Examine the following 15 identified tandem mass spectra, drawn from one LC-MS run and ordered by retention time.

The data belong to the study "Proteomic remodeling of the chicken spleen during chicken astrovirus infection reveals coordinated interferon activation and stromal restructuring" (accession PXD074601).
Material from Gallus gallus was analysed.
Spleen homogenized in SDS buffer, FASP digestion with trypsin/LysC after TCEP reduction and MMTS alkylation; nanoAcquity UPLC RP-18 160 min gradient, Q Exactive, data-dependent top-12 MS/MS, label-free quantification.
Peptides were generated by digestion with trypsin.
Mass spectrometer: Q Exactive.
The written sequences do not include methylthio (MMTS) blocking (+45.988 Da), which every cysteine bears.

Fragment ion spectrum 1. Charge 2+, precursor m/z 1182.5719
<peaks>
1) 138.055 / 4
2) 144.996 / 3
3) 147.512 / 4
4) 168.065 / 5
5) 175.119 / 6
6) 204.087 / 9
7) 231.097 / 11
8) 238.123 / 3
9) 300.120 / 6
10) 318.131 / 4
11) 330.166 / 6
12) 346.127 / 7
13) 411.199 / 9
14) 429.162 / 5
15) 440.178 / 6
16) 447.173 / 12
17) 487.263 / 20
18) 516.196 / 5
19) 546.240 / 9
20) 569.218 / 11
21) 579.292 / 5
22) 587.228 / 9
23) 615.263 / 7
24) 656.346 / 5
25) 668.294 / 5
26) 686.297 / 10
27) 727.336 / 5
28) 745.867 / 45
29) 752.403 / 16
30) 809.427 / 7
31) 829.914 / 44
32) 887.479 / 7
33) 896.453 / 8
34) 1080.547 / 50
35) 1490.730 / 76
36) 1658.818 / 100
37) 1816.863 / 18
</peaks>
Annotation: y_1 175.119, y_4 487.263, y_7 752.403, y_8 809.427, y_9 896.453, y_11 1080.547, y_15 1490.730, y_15^2+ 745.867, y_17 1658.818, y_17^2+ 829.914, y_19 1816.863, b_3 318.131, b_4 447.173, b_5 546.240, b_3-18 300.120, b_4-18 429.162, b_6-18 615.263, b_7-18 686.297, int. TE 231.097, int. TEV 330.166, int. DTE 346.127, int. PGQQ 411.199
Putative peptide: TDTEVSAPAPGQQPSSGPPAPQSR via the M+2 peak
Match confidence: 0.90
Modified residues: none
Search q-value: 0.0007

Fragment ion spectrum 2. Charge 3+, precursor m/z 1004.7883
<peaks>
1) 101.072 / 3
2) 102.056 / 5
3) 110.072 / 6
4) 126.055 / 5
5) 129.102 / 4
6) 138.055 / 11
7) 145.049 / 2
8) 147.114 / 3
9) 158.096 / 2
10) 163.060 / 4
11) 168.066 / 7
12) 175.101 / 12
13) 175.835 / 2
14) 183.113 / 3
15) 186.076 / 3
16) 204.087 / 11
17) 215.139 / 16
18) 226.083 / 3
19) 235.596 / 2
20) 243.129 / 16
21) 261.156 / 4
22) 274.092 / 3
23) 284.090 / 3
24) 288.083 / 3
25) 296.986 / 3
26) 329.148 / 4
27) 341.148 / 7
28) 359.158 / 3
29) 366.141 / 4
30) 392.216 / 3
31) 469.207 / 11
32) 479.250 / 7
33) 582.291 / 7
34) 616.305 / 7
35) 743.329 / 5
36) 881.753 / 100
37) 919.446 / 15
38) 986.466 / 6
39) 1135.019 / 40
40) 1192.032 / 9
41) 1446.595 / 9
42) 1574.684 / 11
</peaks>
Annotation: y_1 147.114, y_4 392.216, y_5 479.250, y_6 616.305, y_13 1446.595, y_14 1574.684, y_20^2+ 1135.019, y_21^2+ 1192.032, b_2 243.129, b_7 743.329, y_1-18 129.102, a_2 215.139, int. GDD 288.083, int. DVN 329.148, int. NPE 341.148, int. PENQ 469.207, int. PENQI 582.291, imm(Q) 101.072, imm(E) 102.056, imm(H) 110.072
Putative peptide: LEGDDVNPENQIIQNEQSENEHSGSTK via the M+1 peak
Match confidence: 0.90
Modified residues: none
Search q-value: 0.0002

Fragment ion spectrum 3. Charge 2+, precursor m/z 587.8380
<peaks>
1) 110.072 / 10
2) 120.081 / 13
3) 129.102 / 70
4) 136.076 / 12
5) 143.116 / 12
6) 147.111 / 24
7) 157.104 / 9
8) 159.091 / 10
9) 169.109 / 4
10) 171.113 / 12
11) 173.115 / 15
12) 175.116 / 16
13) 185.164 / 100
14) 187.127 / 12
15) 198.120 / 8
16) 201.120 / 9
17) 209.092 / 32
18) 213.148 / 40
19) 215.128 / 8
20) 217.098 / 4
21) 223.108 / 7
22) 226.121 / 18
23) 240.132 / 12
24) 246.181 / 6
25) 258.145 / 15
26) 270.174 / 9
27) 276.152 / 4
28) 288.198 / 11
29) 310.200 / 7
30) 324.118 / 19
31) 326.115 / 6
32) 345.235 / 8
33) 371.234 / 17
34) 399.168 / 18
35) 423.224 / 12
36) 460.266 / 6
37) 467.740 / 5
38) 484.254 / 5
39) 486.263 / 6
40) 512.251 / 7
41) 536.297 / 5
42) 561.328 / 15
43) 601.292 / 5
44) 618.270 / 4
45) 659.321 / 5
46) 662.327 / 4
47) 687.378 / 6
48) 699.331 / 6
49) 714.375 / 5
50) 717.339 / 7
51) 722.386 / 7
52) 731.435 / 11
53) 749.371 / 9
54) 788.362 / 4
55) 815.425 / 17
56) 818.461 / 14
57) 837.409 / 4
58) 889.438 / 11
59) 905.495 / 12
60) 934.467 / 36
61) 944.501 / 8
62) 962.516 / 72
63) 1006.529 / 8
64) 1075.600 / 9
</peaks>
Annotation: y_1 147.111, y_2 246.181, y_5 561.328, y_7 731.435, y_8 818.461, y_9 905.495, y_10 962.516, y_11 1075.600, y_1-18 129.102, y_10-18 944.501, a_2 185.164, int. LGS 258.145
Putative peptide: VLGSSGITDVVK
Match confidence: 0.99
Modified residues: none
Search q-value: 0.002

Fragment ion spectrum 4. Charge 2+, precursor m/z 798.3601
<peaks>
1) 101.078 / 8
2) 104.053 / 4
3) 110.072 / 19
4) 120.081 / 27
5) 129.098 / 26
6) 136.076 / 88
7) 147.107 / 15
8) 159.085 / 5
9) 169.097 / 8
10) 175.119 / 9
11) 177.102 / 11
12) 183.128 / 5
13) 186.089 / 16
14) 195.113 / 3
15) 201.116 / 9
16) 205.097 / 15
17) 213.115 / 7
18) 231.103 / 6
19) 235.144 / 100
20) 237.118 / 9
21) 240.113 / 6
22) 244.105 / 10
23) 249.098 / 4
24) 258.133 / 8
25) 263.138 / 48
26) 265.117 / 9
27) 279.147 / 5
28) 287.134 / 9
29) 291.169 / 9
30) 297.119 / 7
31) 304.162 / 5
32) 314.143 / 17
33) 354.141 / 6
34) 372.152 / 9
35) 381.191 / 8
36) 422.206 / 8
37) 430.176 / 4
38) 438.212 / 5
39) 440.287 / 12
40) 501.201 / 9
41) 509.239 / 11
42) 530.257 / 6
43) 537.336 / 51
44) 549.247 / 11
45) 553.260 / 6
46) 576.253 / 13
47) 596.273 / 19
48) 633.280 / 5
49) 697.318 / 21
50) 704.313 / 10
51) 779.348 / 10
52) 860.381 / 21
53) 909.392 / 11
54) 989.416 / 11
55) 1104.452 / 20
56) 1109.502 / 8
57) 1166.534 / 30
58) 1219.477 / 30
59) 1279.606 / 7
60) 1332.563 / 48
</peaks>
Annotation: y_3 291.169, y_4 422.206, y_5 509.239, y_6 596.273, y_7 697.318, y_8 860.381, y_9 989.416, y_10 1104.452, y_11 1219.477, y_12 1332.563, b_2 263.138, a_2 235.144, int. YT 265.117, imm(M) 104.053, imm(Y) 136.076
Putative peptide: YVLDDEYTSSMGSK via the M+1 peak
Match confidence: 0.90
Modified residues: none
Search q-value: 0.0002

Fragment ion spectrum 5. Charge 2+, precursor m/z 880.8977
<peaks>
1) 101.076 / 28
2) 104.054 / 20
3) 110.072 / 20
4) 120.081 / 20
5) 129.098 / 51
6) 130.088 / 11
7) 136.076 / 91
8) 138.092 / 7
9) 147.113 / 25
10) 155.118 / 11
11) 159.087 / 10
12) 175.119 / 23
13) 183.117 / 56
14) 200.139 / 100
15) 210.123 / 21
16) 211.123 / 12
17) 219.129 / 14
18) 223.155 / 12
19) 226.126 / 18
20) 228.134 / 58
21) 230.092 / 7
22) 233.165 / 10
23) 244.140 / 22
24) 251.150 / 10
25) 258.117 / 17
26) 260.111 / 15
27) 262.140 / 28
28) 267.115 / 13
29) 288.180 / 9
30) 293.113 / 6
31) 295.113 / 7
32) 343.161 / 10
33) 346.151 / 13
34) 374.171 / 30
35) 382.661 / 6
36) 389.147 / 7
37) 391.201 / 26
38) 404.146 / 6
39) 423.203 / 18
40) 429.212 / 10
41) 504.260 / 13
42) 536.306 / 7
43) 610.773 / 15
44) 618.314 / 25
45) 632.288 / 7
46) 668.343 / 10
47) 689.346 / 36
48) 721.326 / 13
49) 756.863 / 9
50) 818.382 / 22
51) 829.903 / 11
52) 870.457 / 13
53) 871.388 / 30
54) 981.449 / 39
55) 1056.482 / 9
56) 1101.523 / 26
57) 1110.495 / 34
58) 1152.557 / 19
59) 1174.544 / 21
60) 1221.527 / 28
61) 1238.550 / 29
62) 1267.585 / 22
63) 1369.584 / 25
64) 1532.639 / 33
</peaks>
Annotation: y_1 147.113, y_2 262.140, y_4 504.260, y_5 618.314, y_6 689.346, y_7 818.382, y_8 981.449, y_9 1110.495, y_10 1238.550, y_12 1532.639, b_2 228.134, b_3 391.201, b_11 1369.584, y_1-17 130.088, y_10-17 1221.527, y_10-18^2+ 610.773, b_2-18 210.123, b_3-17 374.171, b_5-18 632.288, a_2 200.139, precursor-18^2+ 871.388, int. YM-28 267.115, int. EY 293.113, int. YM 295.113, int. MQE 389.147, imm(M) 104.054, imm(Y) 136.076
Putative peptide: QVYMQEYEANLEDK via the M+1 peak
Match confidence: 0.99
Modified residues: none
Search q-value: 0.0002

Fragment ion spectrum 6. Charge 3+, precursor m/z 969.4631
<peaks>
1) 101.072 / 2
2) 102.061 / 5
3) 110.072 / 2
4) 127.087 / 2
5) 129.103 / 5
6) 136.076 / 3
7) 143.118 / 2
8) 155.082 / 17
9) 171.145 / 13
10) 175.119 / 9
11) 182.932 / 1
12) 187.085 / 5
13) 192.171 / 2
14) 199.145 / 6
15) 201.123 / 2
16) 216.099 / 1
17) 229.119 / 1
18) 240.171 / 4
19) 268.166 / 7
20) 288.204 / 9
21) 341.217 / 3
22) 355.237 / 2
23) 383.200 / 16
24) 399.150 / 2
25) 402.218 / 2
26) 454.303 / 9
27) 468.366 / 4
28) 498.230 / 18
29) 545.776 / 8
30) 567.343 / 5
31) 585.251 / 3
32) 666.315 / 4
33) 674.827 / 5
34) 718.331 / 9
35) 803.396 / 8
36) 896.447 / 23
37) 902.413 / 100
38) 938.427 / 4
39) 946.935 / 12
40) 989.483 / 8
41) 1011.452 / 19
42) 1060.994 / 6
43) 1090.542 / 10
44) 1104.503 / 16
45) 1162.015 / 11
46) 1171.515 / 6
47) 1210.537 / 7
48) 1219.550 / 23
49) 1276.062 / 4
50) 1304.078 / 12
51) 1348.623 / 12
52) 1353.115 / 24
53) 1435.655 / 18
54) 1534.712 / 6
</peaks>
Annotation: y_1 175.119, y_2 288.204, y_6^2+ 402.218, y_8 989.483, y_9 1090.542, y_9^2+ 545.776, y_11 1348.623, y_11^2+ 674.827, y_12 1435.655, y_12^2+ 718.331, y_13 1534.712, y_14^2+ 803.396, y_17^2+ 946.935, y_18^2+ 1011.452, y_19^2+ 1060.994, y_20^2+ 1104.503, y_21^2+ 1162.015, y_22^2+ 1219.550, y_23^2+ 1276.062, y_25^2+ 1353.115, y_25^3+ 902.413, b_2 199.145, y_11-17^2+ 666.315, y_17-17^2+ 938.427, y_22-18^2+ 1210.537, int. PG-28 127.087, int. PG 155.082, int. ID-28 201.123, int. ID 229.119, int. PGI 268.166, int. PGIDDS 585.251
Putative peptide: VVPGIDDSVETGEAVSEETGEKEEEIR via the M+3 peak
Match confidence: 0.99
Modified residues: none
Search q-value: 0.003

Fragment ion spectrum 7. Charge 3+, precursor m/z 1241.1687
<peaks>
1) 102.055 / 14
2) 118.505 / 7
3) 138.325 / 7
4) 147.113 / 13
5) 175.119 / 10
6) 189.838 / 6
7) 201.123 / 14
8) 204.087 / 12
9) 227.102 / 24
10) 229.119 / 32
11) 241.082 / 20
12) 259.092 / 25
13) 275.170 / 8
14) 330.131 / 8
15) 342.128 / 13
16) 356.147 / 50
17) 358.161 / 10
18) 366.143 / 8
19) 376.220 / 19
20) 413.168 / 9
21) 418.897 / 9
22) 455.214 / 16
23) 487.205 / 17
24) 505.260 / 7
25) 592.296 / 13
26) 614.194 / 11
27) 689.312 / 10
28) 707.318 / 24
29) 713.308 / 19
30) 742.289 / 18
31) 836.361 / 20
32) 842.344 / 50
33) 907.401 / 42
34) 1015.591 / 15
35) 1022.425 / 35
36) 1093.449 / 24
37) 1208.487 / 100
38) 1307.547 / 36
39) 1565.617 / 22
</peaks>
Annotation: y_1 147.113, y_2 275.170, y_3 376.220, y_4 505.260, y_5 592.296, y_6 707.318, y_7 836.361, y_8 907.401, y_9 1022.425, y_10 1093.449, y_11 1208.487, y_12 1307.547, y_14 1565.617, b_2 229.119, b_3 358.161, b_4 487.205, b_6 713.308, b_7 842.344, y_6-18 689.312, a_2 201.123, int. EP 227.102, int. EE-18 241.082, int. EE 259.092, int. AEE 330.131, int. PED 342.128, int. EEP 356.147, int. PEDA 413.168, imm(E) 102.055
Putative peptide: VEEEPEEPEDAAEEAEQDEEEVDADAEDSETQK via the M+1 peak
Match confidence: 0.98
Modified residues: none
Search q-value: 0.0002

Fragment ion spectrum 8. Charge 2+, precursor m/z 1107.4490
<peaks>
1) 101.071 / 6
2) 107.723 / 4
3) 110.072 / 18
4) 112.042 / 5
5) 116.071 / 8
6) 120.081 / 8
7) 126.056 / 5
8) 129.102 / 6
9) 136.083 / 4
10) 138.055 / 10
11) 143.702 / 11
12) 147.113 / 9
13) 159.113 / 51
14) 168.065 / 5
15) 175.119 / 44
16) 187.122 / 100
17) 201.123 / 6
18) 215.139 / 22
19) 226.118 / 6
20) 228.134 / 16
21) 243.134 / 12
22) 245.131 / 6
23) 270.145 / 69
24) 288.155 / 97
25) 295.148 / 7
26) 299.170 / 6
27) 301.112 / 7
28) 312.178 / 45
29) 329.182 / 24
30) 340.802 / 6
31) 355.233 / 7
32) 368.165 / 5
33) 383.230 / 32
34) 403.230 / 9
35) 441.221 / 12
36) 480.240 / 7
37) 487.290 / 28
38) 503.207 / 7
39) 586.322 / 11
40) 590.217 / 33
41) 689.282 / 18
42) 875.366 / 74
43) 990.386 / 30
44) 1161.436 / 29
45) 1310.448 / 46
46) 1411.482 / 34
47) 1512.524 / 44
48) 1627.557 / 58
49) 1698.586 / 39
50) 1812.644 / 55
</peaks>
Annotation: y_1 175.119, y_2 312.178, y_3 441.221, y_4 590.217, y_5 689.282, y_6 875.366, y_7 990.386, y_9 1161.436, y_10 1310.448, y_11 1411.482, y_12 1512.524, y_13 1627.557, y_14 1698.586, y_15 1812.644, b_3 288.155, b_6 586.322, y_2-17 295.148, b_3-18 270.145, b_4-18 383.230, a_2 159.113, int. VT 201.123, int. TI 215.139, int. IN 228.134, int. INA 299.170, int. NAD 301.112, int. TIN 329.182, imm(H) 110.072
Putative peptide: SVTINADTTCGNDWVCEHR via the M+1 peak
Match confidence: 0.99
Modified residues: only the fixed ones
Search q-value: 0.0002

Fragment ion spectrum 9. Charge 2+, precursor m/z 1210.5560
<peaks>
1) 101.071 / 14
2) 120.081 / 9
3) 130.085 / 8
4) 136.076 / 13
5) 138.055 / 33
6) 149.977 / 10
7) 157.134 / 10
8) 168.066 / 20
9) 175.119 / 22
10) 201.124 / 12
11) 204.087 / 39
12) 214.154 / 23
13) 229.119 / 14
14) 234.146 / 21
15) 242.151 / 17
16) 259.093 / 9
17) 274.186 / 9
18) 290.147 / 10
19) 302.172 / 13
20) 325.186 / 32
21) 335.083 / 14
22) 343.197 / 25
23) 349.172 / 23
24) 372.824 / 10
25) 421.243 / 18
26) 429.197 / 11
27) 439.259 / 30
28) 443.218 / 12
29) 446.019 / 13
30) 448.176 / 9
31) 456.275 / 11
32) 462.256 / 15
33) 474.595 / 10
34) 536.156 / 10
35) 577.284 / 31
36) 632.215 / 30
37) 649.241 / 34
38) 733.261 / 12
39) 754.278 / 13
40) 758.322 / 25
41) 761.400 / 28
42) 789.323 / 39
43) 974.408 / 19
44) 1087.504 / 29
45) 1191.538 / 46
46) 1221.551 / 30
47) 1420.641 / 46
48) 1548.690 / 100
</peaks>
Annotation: y_2 234.146, y_3 349.172, y_4 462.256, y_5 577.284, y_7 761.400, y_11 1221.551, y_13 1420.641, y_15 1548.690, b_4 443.218, b_7 758.322, y_1-17 130.085, a_2 157.134, int. ALG 242.151, int. EDAL 429.197, imm(Q) 101.071
Putative peptide: LAEEEDALGAAQSEEDALDLDSK via the M+1 peak
Match confidence: 0.90
Modified residues: none
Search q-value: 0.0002

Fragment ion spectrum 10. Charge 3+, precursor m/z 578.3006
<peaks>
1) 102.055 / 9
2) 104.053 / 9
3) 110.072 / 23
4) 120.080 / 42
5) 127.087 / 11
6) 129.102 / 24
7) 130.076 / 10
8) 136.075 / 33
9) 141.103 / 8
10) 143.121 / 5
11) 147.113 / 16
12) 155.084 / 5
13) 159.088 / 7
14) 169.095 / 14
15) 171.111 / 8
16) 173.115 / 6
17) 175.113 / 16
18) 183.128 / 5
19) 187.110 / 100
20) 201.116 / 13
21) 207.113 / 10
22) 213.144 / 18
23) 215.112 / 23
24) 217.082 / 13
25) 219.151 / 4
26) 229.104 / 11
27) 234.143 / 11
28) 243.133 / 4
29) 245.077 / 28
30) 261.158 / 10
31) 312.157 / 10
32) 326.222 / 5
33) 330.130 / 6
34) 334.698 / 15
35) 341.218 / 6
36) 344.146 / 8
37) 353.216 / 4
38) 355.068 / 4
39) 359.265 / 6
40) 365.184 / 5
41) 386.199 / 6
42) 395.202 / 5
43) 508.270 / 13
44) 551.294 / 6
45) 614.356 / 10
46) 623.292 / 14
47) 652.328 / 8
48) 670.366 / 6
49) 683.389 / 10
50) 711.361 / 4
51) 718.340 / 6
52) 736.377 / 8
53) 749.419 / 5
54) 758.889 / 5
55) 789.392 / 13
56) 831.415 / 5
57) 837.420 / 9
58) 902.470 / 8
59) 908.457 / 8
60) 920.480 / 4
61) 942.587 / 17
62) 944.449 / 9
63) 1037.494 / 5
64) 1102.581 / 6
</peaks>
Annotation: y_1 147.113, y_2 234.143, y_3 365.184, y_5 551.294, y_6 652.328, y_7 789.392, y_7^2+ 395.202, y_8 902.470, y_10 1102.581, y_14^2+ 758.889, b_3 330.130, y_1-18 129.102, y_7-18^2+ 386.199, a_2 187.110, int. VDE 344.146, imm(E) 102.055, imm(M) 104.053, imm(H) 110.072
Putative peptide: DVDEVASLLHTSVMSK via the M+2 peak
Match confidence: 0.90
Modified residues: none
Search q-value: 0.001

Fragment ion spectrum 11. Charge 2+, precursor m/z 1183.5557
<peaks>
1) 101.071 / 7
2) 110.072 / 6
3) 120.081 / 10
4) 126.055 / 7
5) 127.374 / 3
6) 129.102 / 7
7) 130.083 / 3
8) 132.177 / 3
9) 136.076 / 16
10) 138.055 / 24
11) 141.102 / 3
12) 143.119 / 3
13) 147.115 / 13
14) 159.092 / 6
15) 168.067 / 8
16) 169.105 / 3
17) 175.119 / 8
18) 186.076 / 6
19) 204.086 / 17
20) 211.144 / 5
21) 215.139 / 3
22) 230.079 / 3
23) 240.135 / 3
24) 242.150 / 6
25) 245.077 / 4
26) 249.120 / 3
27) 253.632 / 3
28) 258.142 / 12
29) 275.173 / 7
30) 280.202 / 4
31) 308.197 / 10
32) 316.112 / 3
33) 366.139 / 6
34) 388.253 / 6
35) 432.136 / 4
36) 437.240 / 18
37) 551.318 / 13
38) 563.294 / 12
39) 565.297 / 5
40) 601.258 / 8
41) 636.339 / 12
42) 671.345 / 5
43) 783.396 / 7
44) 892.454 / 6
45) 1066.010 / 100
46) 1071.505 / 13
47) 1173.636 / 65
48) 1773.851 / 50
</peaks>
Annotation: y_1 147.115, y_2 275.173, y_3 388.253, y_4 551.318, y_9 1071.505, y_19^2+ 1066.010, b_6 671.345, y_1-18 129.102, y_2-17 258.142, int. PPL 308.197, int. PPLE 437.240, int. PPLEGA 565.297, imm(Q) 101.071, imm(F) 120.081, imm(Y) 136.076
Putative peptide: YAPPLEGAAFNYGFNSDYLQK via the M+1 peak
Match confidence: 0.90
Modified residues: none
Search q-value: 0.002

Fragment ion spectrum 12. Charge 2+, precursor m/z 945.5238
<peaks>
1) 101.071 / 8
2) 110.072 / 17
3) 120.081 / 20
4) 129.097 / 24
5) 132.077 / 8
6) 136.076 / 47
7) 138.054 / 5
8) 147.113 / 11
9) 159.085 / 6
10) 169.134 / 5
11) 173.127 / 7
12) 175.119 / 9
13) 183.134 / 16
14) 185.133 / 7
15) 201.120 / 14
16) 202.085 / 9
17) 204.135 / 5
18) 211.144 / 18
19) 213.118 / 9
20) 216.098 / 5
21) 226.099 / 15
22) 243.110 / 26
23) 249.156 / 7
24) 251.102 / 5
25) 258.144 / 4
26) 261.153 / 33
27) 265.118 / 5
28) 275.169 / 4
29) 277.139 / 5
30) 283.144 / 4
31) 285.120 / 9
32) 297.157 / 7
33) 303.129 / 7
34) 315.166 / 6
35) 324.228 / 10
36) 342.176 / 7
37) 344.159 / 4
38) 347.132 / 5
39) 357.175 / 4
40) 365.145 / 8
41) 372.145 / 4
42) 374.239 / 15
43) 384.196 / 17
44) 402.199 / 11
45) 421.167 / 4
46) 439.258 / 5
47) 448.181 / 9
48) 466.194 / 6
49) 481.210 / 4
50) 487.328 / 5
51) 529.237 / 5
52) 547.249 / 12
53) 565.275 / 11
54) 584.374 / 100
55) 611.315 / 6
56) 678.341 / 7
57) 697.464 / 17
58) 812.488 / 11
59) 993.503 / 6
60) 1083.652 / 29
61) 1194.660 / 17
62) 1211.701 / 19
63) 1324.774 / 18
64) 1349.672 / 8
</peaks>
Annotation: y_1 147.113, y_2 261.153, y_3 374.239, y_4 487.328, y_5 584.374, y_6 697.464, y_7 812.488, y_10 1083.652, y_11 1211.701, y_12 1324.774, b_2 201.120, b_3 315.166, b_4 402.199, b_6 678.341, y_11-17 1194.660, b_3-18 297.157, b_5-18 547.249, a_2 173.127, int. IP 211.144, int. TN 216.098, int. SY 251.102, int. TNS-18 285.120, int. TNS 303.129, int. IPL 324.228, int. NSY-18 347.132, int. NSY 365.145, int. LDIP 439.258, int. TNSY 466.194, imm(Q) 101.071, imm(Y) 136.076
Putative peptide: VTNSYIQGTLDIPLINK via the M+1 peak
Match confidence: 0.99
Modified residues: none
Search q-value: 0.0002

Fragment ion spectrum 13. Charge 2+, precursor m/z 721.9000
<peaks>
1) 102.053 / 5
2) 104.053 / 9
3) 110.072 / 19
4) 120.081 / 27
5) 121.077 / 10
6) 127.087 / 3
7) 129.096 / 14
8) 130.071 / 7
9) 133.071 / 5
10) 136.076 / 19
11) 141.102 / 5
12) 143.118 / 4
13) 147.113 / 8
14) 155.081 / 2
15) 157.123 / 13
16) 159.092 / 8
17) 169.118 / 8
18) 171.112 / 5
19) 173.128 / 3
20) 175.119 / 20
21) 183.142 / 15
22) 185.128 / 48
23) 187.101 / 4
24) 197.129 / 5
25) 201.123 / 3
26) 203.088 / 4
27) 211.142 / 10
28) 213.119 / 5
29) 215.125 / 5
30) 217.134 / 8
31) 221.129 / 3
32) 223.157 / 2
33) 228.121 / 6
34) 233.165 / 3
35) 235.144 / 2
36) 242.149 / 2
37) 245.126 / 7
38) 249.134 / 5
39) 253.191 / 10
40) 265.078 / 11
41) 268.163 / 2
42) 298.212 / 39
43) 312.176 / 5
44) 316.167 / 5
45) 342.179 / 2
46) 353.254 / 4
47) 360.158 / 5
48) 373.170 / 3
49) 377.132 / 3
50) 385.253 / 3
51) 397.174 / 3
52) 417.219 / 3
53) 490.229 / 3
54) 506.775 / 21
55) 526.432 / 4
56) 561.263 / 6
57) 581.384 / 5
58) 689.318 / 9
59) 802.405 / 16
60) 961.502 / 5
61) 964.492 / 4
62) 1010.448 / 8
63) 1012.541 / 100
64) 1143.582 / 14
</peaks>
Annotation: y_1 175.119, y_4 490.229, y_5 561.263, y_6 689.318, y_7 802.405, y_9 1012.541, y_9^2+ 506.775, y_10 1143.582, b_2 185.128, b_3 298.212, int. PL 211.142, int. LQ 242.149, int. ALM 316.167, imm(M) 104.053
Putative peptide: IALMPLLQAEADR via the M+2 peak
Match confidence: 0.99
Modified residues: none
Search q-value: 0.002

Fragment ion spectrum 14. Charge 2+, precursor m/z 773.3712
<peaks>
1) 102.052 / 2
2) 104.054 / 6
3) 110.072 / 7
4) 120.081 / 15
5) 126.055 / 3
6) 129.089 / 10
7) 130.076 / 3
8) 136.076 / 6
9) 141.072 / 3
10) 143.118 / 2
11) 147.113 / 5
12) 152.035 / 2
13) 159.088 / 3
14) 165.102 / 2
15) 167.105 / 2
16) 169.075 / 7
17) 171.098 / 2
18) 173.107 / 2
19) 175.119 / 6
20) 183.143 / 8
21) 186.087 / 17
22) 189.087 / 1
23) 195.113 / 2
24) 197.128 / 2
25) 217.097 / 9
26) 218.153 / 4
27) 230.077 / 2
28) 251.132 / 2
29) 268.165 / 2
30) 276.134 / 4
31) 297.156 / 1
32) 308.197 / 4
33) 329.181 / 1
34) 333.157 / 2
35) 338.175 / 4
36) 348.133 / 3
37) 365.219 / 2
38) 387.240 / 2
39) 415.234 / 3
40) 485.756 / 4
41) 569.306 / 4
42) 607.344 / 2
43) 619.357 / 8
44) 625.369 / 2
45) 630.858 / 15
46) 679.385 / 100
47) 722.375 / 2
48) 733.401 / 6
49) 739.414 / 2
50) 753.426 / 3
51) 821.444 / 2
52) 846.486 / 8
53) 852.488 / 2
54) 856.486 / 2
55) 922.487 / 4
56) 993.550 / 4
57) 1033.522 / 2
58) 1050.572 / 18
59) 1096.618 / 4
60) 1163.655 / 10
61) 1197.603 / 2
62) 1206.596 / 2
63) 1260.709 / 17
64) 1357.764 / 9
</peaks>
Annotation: y_1 147.113, y_2 218.153, y_5 607.344, y_6 722.375, y_7 821.444, y_8 922.487, y_10 1197.603, y_3-18 329.181, y_9-17 1033.522, a_2 189.087, imm(M) 104.054, imm(F) 120.081
Putative peptide: TDMFQTVDLFEAK via the M+1 peak
Match confidence: 0.90
Modified residues: none
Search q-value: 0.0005

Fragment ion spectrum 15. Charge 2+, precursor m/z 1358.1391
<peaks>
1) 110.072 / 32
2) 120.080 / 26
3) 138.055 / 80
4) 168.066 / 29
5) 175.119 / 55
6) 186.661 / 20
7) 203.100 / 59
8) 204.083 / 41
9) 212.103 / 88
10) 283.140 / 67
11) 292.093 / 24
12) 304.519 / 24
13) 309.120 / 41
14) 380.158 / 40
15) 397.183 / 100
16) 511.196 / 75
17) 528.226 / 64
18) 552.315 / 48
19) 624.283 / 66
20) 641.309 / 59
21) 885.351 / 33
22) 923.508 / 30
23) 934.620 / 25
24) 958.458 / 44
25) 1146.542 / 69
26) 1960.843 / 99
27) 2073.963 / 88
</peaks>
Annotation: y_1 175.119, y_4 552.315, y_7 958.458, y_9 1146.542, y_17 2073.963, b_2 212.103, b_4 397.183, b_5 528.226, b_6 641.309, b_3-17 309.120, b_4-17 380.158, b_5-17 511.196, b_6-17 624.283, int. PNA 283.140
Putative peptide: NPNAMLINLDDDLESTYQDTLYR via the M+1 peak
Match confidence: 0.90
Modified residues: none
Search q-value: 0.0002